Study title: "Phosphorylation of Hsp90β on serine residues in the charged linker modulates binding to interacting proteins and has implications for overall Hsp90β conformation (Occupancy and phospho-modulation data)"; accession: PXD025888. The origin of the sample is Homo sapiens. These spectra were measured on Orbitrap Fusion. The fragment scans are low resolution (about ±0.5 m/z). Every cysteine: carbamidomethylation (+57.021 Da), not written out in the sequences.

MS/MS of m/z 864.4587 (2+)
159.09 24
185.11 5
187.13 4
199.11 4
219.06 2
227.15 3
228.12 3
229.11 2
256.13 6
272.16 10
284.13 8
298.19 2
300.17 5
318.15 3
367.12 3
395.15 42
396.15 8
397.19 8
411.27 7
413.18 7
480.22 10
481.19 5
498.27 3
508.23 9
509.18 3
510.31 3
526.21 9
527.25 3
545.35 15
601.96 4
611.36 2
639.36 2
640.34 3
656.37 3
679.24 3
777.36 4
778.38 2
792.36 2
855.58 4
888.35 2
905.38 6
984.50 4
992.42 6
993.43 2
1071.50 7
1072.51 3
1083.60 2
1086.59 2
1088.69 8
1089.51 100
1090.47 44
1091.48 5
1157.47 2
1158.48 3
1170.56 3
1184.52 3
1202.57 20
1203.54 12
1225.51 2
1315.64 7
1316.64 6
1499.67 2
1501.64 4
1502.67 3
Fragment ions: 185.11 (y1 +R(+10)); 298.19 (y2 +I); 411.27 (y3 +I); 640.34 (y5 +ND); 777.36 (y6 +H); 905.38 (y7 +Q); 992.42 (y8 +S); 1089.51 (y9 +P); 545.35 (y9(2+)); 1315.64 (y11 +LL); 227.15 (b2 +EP); 413.18 (b3 +W); 639.36 (b5 +LL); 1088.69 (b9); 888.35 (y7-NH3); 395.15 (b3-H2O); 199.11 (a2); 498.27 (a4); 611.36 (a5); 508.23 (b4-H2O or y4-H2O); 526.21 (b4 or y4); 1202.57 (y10 or b10); 855.58 (precursor-H2O(2+)); 159.09 (imm(W)); 778.38 (y6 13C); 993.43 (y8 13C); 1090.47 (y9 13C); 1316.64 (y11 13C)
First choice: EPWLLPSQHNDIIR(+10)
Probability correct: 99%
PTMs: a heavy SILAC label on R14
Share of listed intensity explained: 69%
Observed mass: 1726.903 Da
Stretches of unproven order: E1-P2, N10-D11